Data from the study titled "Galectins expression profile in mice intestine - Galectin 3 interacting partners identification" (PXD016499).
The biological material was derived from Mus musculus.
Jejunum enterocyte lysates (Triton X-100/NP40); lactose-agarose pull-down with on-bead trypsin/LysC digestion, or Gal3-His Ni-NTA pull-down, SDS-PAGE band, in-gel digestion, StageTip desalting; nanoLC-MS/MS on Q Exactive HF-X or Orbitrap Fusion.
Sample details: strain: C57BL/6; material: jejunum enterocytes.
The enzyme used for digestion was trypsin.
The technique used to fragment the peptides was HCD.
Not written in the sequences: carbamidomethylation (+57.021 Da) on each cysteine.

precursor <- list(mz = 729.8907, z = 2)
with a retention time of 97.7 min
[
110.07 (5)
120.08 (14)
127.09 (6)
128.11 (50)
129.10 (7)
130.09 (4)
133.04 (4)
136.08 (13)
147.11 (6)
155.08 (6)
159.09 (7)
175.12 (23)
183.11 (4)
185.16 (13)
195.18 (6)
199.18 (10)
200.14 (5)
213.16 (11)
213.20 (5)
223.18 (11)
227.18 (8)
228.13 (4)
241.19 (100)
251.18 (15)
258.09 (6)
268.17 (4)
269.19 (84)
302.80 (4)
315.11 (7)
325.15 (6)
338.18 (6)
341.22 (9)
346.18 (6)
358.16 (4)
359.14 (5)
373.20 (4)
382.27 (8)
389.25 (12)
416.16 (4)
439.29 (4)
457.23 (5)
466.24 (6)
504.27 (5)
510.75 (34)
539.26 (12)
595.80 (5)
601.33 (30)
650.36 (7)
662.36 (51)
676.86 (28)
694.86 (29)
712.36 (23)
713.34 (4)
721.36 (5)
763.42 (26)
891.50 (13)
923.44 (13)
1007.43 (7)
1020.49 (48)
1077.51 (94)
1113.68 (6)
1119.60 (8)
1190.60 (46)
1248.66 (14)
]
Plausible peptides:
#1 [Acetyl]-LLLGPCTPVQYR, probability 70%
Observed mass: 1457.767 Da
Peak assignments: internal GP-CO 127.09; a1 128.11; Imm-C(cam) 133.04; Imm-Y 136.08; internal GP 155.08; y1 175.12; internal LL-CO 199.18; internal VQ-CO 200.14; internal LL 227.18; internal VQ 228.13; a2 241.19; b2-H2O 251.18; internal PC 258.09; internal LGP 268.17; b2 269.19; internal GPC 315.11; y2 338.18; internal PCT 359.14; y6-H2O^2+ 373.20; b3 382.27; internal GPCT 416.16; b4 439.29; y3 466.24; y8^2+ 510.75; y9^2+ 539.26; y10^2+ 595.80; y5 662.36; y6 763.42; y7 923.44; y8 1020.49; y9 1077.51; y10 1190.60